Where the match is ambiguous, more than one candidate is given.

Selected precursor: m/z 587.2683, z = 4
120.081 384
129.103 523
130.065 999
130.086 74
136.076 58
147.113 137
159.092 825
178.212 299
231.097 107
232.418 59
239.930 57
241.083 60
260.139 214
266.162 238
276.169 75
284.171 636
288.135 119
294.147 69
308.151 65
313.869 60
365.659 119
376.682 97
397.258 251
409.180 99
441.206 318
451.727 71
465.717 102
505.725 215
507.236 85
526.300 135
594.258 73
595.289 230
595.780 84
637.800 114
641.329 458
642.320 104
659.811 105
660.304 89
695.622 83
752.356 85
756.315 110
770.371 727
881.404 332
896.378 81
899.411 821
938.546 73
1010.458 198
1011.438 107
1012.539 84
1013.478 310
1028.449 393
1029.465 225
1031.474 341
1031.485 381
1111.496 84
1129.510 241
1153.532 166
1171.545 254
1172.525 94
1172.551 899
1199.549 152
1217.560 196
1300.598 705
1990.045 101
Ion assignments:
imm. F: 120.081
y1-H2O: 129.103
y1-NH3: 130.086
y1: 147.113
imm. W: 159.092
int(TE): 231.097
int(TW-CO): 260.139
y2-H2O: 266.162
b2: 276.169
y2: 284.171
int(TW): 288.135
b5 2+: 308.151
b6 2+: 365.659
y6-H2O 2+: 376.682
y3: 397.258
b7 2+: 409.180
y7-H2O 2+: 441.206
b8 2+: 465.717
y8-H2O 2+: 505.725
b9-H2O 2+: 507.236
y4: 526.300
y5: 641.329
b11 2+: 659.811
y6-H2O: 752.356
y6: 770.371
y7-H2O: 881.404
y7: 899.411
y8-H2O: 1010.458
y8-NH3: 1011.438
b9-H2O: 1013.478
y8: 1028.449
b9: 1031.474
y9-H2O: 1111.496
y9: 1129.510
b10-H2O: 1199.549
b10: 1217.560
b11-H2O: 1300.598
Putative peptide: FKDSHDSLTWTEEEDEIHK, probability 0.99
Bonds covered: 15 of 18
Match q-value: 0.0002
Taxon: Trichoplusia ni
Stretches of unproven order: F1-K2, D3-H5

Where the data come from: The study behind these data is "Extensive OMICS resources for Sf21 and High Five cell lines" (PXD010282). Organisms in this study: Spodoptera frugiperda and Trichoplusia ni. Recorded for this sample: strain: High Five; material: cells; extract: tryptic peptides, high pH reversed-phase prefractionated; method: MaxQuant Andromeda peak list, HCD FTMS. Peptides were produced with trypsin as the protease. Processing: isotope clusters collapsed and converted to charge 1; other peaks left as measured.